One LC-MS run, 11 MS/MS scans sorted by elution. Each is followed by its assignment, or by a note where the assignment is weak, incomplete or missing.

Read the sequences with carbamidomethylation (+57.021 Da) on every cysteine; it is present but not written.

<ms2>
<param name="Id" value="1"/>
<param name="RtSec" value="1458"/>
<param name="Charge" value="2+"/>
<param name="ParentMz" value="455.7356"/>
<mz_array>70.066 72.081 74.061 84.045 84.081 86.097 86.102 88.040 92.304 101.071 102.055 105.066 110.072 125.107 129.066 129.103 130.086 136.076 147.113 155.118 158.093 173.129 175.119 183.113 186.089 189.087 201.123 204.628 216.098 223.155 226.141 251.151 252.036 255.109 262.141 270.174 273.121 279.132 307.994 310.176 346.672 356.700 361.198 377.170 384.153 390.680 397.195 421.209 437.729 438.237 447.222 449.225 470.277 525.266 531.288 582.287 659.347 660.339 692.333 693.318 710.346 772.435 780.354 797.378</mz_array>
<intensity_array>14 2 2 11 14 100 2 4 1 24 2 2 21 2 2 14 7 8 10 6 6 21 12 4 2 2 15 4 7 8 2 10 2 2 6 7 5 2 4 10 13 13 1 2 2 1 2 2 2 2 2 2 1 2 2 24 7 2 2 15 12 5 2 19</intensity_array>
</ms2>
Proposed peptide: LSQGSQYK
Confidence: 99%
Modifications: none
Precursor error: +1.2 ppm
Peak identities: {"84.045": "Q-NH3 immonium", "84.081": "K-NH3 immonium", "86.097": "L/I immonium", "101.071": "Q immonium", "129.103": "y1-H2O", "130.086": "y1-NH3", "136.076": "Y immonium", "147.113": "y1", "158.093": "internal QG-CO", "173.129": "a2", "183.113": "b2-H2O", "186.089": "internal QG", "201.123": "b2", "216.098": "internal SQ", "255.109": "internal SQG-H2O", "273.121": "internal SQG", "310.176": "y2", "346.672": "y6-H2O²⁺", "390.680": "y7-NH3²⁺", "421.209": "y3-NH3", "438.237": "y3", "447.222": "prec-NH3²⁺", "525.266": "y4", "582.287": "y5", "692.333": "y6-H2O", "693.318": "y6-NH3", "710.346": "y6", "780.354": "y7-NH3", "797.378": "y7"}

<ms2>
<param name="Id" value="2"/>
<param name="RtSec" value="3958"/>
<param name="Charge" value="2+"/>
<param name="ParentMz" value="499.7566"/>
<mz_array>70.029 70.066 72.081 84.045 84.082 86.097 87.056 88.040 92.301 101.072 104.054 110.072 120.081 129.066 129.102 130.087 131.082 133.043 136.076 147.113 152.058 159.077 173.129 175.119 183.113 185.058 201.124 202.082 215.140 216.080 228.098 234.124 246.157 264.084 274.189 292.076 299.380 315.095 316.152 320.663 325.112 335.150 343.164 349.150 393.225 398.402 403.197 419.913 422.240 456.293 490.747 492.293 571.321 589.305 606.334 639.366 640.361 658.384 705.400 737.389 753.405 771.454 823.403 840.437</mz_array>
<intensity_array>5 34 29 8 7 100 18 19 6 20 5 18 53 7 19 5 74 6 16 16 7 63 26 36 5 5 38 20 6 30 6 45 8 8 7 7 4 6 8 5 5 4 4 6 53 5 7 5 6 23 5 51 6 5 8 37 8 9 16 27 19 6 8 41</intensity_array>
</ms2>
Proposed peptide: SASNFVFAR
Confidence: 99%
Modifications: none
Precursor error: +0.5 ppm
Organism: Mus musculus
Peak identities: {"72.081": "V immonium", "87.056": "N immonium", "120.081": "F immonium", "131.082": "a2", "159.077": "b2", "175.119": "y1", "202.082": "internal SN", "228.098": "b3-H2O", "246.157": "y2", "349.150": "internal SNF", "393.225": "y3", "490.747": "prec-H2O²⁺", "492.293": "y4", "639.366": "y5", "753.405": "y6", "823.403": "y7-NH3", "840.437": "y7"}

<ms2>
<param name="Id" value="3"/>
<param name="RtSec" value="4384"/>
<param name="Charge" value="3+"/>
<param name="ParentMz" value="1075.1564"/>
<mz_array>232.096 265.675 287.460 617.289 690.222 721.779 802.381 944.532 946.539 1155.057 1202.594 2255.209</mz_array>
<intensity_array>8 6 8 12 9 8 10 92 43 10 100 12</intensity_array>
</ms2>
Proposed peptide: CEAEEAEPPAATQPQTSETQISHLPESER picked at isotope +1
Confidence: 60%
Peak identities: {"617.289": "y5", "1202.594": "y22²⁺"}

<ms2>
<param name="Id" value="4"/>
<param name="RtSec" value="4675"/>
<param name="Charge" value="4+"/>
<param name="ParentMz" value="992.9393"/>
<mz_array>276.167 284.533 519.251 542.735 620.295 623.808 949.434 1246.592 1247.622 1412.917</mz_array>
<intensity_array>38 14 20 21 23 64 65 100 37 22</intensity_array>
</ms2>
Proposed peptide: SQNTNMSDSGCRDPVGDSQNVLENDPSINSQTQDTR picked at isotope +2
Confidence: 50%
Peak identities: {"276.167": "y2", "519.251": "y4", "620.295": "y5", "623.808": "y11²⁺", "949.434": "y8", "1246.592": "y11"}

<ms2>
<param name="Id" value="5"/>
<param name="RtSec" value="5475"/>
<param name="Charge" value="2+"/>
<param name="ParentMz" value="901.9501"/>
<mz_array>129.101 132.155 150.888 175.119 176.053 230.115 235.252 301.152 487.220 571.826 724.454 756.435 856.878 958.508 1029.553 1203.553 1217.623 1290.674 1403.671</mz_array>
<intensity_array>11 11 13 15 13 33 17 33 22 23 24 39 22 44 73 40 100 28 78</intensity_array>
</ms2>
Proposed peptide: SAAAVDAGMAMAGQSPVLR
Confidence: 90%
Modifications: none
Precursor error: +2.3 ppm
Organism: Mus musculus
Peak identities: {"175.119": "y1", "230.115": "b3", "301.152": "b4", "756.435": "y7", "958.508": "y9", "1029.553": "y10", "1217.623": "y12", "1403.671": "y14"}

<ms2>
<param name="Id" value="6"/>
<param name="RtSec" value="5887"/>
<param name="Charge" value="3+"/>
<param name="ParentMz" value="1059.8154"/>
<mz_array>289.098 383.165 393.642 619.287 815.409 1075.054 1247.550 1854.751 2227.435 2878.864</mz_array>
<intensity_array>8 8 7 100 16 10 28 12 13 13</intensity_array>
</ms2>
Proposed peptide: ITSSGEAAEWEDPDLSLQGSCQPVPSCQK picked at isotope +1
Confidence: 60%
Peak identities: {"289.098": "internal CQ", "619.287": "y5", "815.409": "y7", "1247.550": "y11"}

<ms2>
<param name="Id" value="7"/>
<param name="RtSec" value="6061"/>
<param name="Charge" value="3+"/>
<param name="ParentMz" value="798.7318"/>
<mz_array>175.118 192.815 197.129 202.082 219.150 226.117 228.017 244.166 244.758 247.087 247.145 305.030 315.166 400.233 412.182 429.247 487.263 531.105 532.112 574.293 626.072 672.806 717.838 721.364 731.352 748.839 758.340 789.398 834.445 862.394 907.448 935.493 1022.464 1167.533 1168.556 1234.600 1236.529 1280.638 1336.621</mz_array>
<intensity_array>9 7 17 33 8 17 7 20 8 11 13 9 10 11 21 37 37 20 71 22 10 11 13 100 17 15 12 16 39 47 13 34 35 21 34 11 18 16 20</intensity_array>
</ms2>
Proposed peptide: GPDHQPVMPQADALTLFSSPQR picked at isotope +2
Confidence: 90%
Modifications: none
Organism: Mus musculus
Peak identities: {"175.118": "y1", "400.233": "y3", "412.182": "internal PQAD", "487.263": "y4", "574.293": "y5", "672.806": "b13²⁺", "721.364": "y6", "731.352": "b7", "834.445": "y7", "862.394": "b8", "935.493": "y8"}

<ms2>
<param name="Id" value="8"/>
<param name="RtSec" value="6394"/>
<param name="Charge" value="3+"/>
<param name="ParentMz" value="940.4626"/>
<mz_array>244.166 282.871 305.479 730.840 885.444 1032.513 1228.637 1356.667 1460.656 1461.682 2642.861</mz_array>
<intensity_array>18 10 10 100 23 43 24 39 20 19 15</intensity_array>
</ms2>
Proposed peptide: IYATEAHVFPVQPPFAEASDECLPK picked at isotope +3
Confidence: 60%
Peak identities: {"244.166": "y2", "730.840": "y13²⁺", "885.444": "b8", "1032.513": "b9", "1228.637": "b11"}

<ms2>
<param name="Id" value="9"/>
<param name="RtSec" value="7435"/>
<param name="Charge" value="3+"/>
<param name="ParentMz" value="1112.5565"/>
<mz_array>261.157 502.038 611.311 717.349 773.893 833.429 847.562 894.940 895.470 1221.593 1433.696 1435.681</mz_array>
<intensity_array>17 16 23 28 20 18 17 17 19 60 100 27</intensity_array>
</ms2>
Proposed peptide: EDPVLQVPTHVEEPAFLPDPNDGSLYTLGGK picked at isotope +1
Confidence: 60%
Peak identities: {"261.157": "y3", "611.311": "y12²⁺", "717.349": "y14²⁺", "773.893": "y15²⁺", "894.940": "b16²⁺", "1433.696": "y14"}

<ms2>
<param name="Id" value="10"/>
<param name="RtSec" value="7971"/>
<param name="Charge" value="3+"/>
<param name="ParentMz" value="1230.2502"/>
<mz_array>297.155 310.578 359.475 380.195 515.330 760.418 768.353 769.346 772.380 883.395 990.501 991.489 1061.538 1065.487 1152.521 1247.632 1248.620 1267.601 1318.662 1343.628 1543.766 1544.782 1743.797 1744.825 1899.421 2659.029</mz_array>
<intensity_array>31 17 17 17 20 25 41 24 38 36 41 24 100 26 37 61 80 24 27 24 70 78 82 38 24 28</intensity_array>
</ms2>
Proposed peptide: LHETSAEPEASPGSTWLSDFPQAWAETGGMGLAVR picked at isotope +3
Confidence: 90%
Modifications: none
Peak identities: {"297.155": "internal PQA", "380.195": "b3", "515.330": "y5", "760.418": "y8", "768.353": "b7", "772.380": "y15²⁺", "990.501": "y10", "1061.538": "y11", "1065.487": "b10", "1152.521": "b11", "1247.632": "y12", "1267.601": "y24²⁺", "1318.662": "y13", "1543.766": "y15", "1544.782": "y15+i"}

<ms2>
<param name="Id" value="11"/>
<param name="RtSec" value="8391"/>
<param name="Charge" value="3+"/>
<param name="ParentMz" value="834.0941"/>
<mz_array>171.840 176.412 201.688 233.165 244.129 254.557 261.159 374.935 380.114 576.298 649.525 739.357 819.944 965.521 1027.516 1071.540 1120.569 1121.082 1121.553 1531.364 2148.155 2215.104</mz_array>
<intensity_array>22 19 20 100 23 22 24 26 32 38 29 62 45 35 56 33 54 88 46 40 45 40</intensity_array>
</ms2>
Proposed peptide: IFGESEQAAPLIEQLIYEQATK with a sodium ion in place of a proton (+21.982 Da); the site is not settled
Confidence: 40%
Peak identities: {"233.165": "a2", "261.159": "b2", "576.298": "y5", "739.357": "y6", "819.944": "y14²⁺", "965.521": "y8", "1027.516": "y18²⁺", "1120.569": "y20²⁺"}

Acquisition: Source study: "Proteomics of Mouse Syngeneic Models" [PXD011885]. Sample origin: Mus musculus. Experimental condition: strain: CT26; tumor type: colorectal cancer; extract: membrane-enriched fraction. Protein digestion was performed with trypsin. MS2 spectra: HCD, acquired on Q Exactive.